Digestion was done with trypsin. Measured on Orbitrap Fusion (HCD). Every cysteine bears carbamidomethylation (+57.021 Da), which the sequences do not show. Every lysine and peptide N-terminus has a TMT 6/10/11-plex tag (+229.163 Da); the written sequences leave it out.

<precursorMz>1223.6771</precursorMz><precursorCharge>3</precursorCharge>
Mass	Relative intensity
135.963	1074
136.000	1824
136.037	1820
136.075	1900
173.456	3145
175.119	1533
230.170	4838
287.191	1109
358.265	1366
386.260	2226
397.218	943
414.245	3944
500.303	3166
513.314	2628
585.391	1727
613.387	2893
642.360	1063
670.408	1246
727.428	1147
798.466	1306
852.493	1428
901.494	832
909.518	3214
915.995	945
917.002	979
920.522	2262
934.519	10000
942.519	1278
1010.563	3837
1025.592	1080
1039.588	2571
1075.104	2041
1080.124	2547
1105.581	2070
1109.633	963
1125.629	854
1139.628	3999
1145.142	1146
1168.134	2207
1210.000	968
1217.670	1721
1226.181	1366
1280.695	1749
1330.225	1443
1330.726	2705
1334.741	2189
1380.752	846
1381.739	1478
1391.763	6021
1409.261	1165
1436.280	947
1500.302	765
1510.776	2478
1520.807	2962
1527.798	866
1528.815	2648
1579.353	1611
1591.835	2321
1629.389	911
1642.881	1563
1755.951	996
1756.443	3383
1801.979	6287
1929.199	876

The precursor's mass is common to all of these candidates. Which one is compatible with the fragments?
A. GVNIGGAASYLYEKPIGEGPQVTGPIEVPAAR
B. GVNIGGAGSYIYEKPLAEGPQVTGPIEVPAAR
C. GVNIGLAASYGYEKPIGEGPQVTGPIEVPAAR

Answer: B
Matched b and y ions: 28 for A, 39 for B and 25 for C.

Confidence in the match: 99%
Peak labels:
- y1+, 175.119
- y4+, 414.245
- y5+, 513.314
- y6+, 642.360
- y8+, 852.493
- y9+, 909.518
- y10+, 1010.563
- y11+, 1109.633
- y13+, 1334.741
- y14+, 1391.763
- y15+, 1520.807
- y16+, 1591.835
- y18+, 1801.979
- y18++, 901.494
- y19++, 1080.124
- y21++, 1226.181
- y25++, 1436.280
- y27++, 1500.302
- y28++, 1528.815
- b1+, 287.191
- b2+, 386.260
- b3+, 500.303
- b4+, 613.387
- b5+, 670.408
- b6+, 727.428
- b7+, 798.466
- b9+, 942.519
- b10+, 1105.581
- b12+, 1381.739
- b13+, 1510.776
- b14++, 934.519
- b16++, 1039.588
- b17++, 1075.104
- b18++, 1139.628
- b19++, 1168.134
- b21++, 1280.695
- b22++, 1330.225
- b23++, 1380.752
- b24++, 1409.261
- y4-NH3+, 397.218
- a2+, 358.265
- a4+, 585.391
- precursor-H2O+++, 1217.670
- Imm-Y, 136.075
- whole tag, 230.170
- b22++ 13C, 1330.726